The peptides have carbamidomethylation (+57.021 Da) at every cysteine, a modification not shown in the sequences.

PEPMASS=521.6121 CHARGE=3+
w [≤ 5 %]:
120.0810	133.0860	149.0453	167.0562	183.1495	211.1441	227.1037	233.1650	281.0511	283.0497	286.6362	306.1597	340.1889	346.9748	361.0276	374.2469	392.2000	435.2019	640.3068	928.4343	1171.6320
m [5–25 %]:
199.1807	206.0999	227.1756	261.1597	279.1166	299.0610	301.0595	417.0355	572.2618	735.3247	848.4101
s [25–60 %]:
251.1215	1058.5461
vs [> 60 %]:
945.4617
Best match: MFLILPLYHEMR
Probability correct: 99%
PTMs: none; Formula: C74H115N17O16S2; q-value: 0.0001; Residues the ladder does not order: M1-F2, M11-R12
Peak assignments: 945.4617 (y(7)+), 251.1215 (a(2)+), 1058.5461 (y(8)+), 735.3247 (y(5)+), 199.1807 (internal-LI-CO), 848.4101 (y(6)+), 279.1166 (b(2)+), 227.1756 (internal-LI), 572.2618 (y(4)+), 261.1597 (internal-FL), 1171.6320 (y(9)+), 120.0810 (F immonium), 183.1495 (internal-LP-CO), 233.1650 (internal-FL-CO), 306.1597 (y(2)+), 211.1441 (internal-LP), 392.2000 (b(3)+), 374.2469 (internal-FLI), 435.2019 (y(3)+), 640.3068 (internal-PLYHE), 928.4343 (y(7)-NH3+), 286.6362 (y(4)++)

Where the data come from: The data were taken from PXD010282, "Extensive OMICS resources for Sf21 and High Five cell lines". The study covers Spodoptera frugiperda and Trichoplusia ni. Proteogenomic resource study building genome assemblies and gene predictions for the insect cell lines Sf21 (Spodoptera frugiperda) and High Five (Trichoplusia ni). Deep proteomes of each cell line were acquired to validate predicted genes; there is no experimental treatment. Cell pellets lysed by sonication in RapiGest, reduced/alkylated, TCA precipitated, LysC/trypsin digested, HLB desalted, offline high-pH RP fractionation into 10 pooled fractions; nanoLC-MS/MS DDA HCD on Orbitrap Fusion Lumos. Experimental condition: strain: High Five; material: cells; extract: tryptic peptides, high pH reversed-phase prefractionated; method: MaxQuant Andromeda peak list, HCD FTMS. Peptides were generated by digestion with trypsin. Peaks come from MaxQuant's processed lists, in which most multiply charged fragments are given as 1+.